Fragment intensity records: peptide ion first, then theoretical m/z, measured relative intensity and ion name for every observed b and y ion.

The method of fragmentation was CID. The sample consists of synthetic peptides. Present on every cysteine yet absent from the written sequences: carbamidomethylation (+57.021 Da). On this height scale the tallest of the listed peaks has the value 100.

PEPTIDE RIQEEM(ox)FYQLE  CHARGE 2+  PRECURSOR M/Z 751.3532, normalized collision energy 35
261.14/9(y2) 389.20/5(y3) 398.25/7(b3) 475.72/1(b7(2+))
527.29/4(b4) 552.27/6(y4) 557.26/11(b8(2+)) 621.28/48(b9(2+))
656.34/6(b5) 677.83/100(b10(2+)) 699.33/7(y5) 803.37/9(b6)
846.37/3(y6) 950.44/16(b7) 975.41/2(y7) 1104.46/13(y8)
1113.50/24(b8) 1241.56/39(b9) 1354.65/2(b10)

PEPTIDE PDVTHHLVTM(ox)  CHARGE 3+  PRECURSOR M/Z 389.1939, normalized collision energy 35
166.05/27(y1) 213.09/3(b2) 267.10/36(y2) 275.63/2(b5(2+))
344.16/6(b6(2+)) 366.17/3(y3) 377.19/33(y6(2+)) 400.71/19(b7(2+))
450.24/76(b8(2+)) 477.25/2(y8(2+)) 479.25/13(y4) 500.76/100(b9(2+))
534.76/3(y9(2+)) 550.26/3(b5)

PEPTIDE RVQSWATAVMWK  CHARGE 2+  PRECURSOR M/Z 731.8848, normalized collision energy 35
333.19/32(y2) 384.24/3(b3) 415.22/2(b7(2+)) 450.74/7(b8(2+))
464.23/29(y3) 471.27/2(b4) 496.75/1(y8(2+)) 500.27/10(b9(2+))
540.27/2(y9(2+)) 563.30/9(y4) 565.79/2(b10(2+)) 634.34/6(y5)
657.35/9(b5) 658.83/10(b11(2+)) 806.42/4(y7) 829.43/8(b7)
900.47/27(b8) 992.50/3(y8) 999.54/69(b9) 1079.53/2(y9)
1130.58/100(b10) 1306.66/4(y11) 1316.66/26(b11)

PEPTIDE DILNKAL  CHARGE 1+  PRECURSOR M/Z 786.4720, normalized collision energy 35
229.12/3(b2) 331.23/5(y3) 342.20/9(b3) 445.28/7(y4)
456.25/17(b4) 558.36/11(y5) 584.34/26(b5) 655.38/100(b6)
671.45/11(y6)

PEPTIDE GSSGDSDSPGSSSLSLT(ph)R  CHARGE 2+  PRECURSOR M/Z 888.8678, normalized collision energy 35
356.13/8(y2) 404.14/6(b5) 469.22/4(y3) 491.17/4(b6)
494.23/5(y9(2+)) 542.76/5(y10(2+)) 556.25/21(y4) 586.27/1(y11(2+))
606.20/14(b7) 643.78/6(y12(2+)) 669.33/7(y5) 687.30/3(y13(2+))
693.23/31(b8) 744.81/2(y14(2+)) 756.37/19(y6) 773.33/11(y15(2+))
790.28/8(b9) 816.84/17(y16(2+)) 843.40/26(y7) 847.31/11(b10)
860.36/12(y17(2+)) 930.43/5(y8) 934.34/4(b11) 987.45/27(y9)
1021.37/7(b12) 1084.50/100(y10) 1108.40/4(b13) 1171.54/30(y11)
1221.49/11(b14) 1286.56/9(y12) 1308.52/3(b15) 1373.59/16(y13)
1421.60/7(b16) 1602.62/6(b17)

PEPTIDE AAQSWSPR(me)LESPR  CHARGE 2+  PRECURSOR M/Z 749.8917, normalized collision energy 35
271.14/4(b3) 272.17/10(y2) 358.17/9(b4) 359.20/77(y3)
386.23/11(y6(2+)) 434.75/15(y7(2+)) 449.73/3(b8(2+)) 478.27/8(y8(2+))
488.25/16(y4) 506.27/5(b9(2+)) 544.25/8(b5) 571.31/16(y9(2+))
601.33/24(y5) 614.31/6(b11(2+)) 614.83/11(y10(2+)) 631.28/13(b6)
662.84/8(b12(2+)) 678.85/10(y11(2+)) 714.37/24(y12(2+)) 728.34/44(b7)
771.45/2(y6) 868.50/5(y7) 898.45/10(b8) 955.53/4(y8)
1011.54/8(b9) 1140.58/100(b10) 1141.61/32(y9) 1227.61/21(b11)
1228.64/11(y10) 1324.66/6(b12)

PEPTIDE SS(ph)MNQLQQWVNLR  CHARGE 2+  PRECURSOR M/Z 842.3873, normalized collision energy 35
288.20/26(y2) 386.08/2(b3) 402.25/96(y3) 472.26/2(y7(2+))
500.12/4(b4) 501.31/60(y4) 592.83/3(y9(2+)) 628.18/16(b5)
649.85/61(y10(2+)) 687.39/97(y5) 715.37/21(y11(2+)) 741.26/23(b6)
798.87/18(y12(2+)) 815.45/100(y6) 869.32/4(b7) 943.51/72(y7)
997.38/13(b8) 1056.59/48(y8) 1183.46/10(b9) 1184.65/71(y9)
1282.53/15(b10) 1298.70/39(y10) 1396.57/9(b11) 1509.66/9(b12)

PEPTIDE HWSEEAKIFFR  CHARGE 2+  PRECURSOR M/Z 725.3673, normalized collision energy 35
322.19/2(y2) 324.15/37(b2) 411.18/2(b3) 469.26/10(y3)
520.28/3(y8(2+)) 540.22/4(b4) 563.80/4(y9(2+)) 582.34/10(y4)
638.31/1(b10(2+)) 656.84/74(y10(2+)) 669.26/7(b5) 710.43/9(y5)
740.30/4(b6) 781.47/12(y6) 868.39/5(b7) 910.51/11(y7)
981.48/4(b8) 1039.56/15(y8) 1126.59/100(y9) 1128.55/5(b9)
1275.62/3(b10) 1312.67/14(y10)

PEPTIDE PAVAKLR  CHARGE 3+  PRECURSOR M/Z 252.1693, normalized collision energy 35
144.61/13(y2(2+)) 169.10/10(b2) 175.12/30(y1) 208.65/7(y3(2+))
234.15/17(b5(2+)) 244.17/8(y4(2+)) 268.17/25(b3) 288.20/71(y2)
290.69/8(b6(2+)) 293.71/43(y5(2+)) 329.22/100(y6(2+)) 339.20/17(b4)
416.30/1(y3) 487.34/4(y4)

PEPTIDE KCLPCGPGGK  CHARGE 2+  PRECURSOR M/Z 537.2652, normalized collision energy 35
289.13/8(b2) 336.66/5(y7(2+)) 358.21/6(y4) 393.20/1(y8(2+))
402.22/18(b3) 415.23/12(y5) 435.70/2(b8(2+)) 464.21/2(b9(2+))
473.22/8(y9(2+)) 499.27/1(b4) 575.26/4(y6) 659.30/4(b5)
672.31/100(y7) 716.32/4(b6) 785.40/43(y8) 870.40/2(b8)
927.42/4(b9) 945.43/89(y9)

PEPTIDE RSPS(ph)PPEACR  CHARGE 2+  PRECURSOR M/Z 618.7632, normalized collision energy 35
244.14/11(b2) 341.19/3(b3) 406.19/7(y3) 508.19/7(b4)
535.23/2(y4) 540.71/1(y9(2+)) 605.24/2(b5) 632.28/1(y5)
729.33/100(y6) 831.34/3(b7) 896.33/5(y7) 993.39/14(y8)
1062.41/1(b9)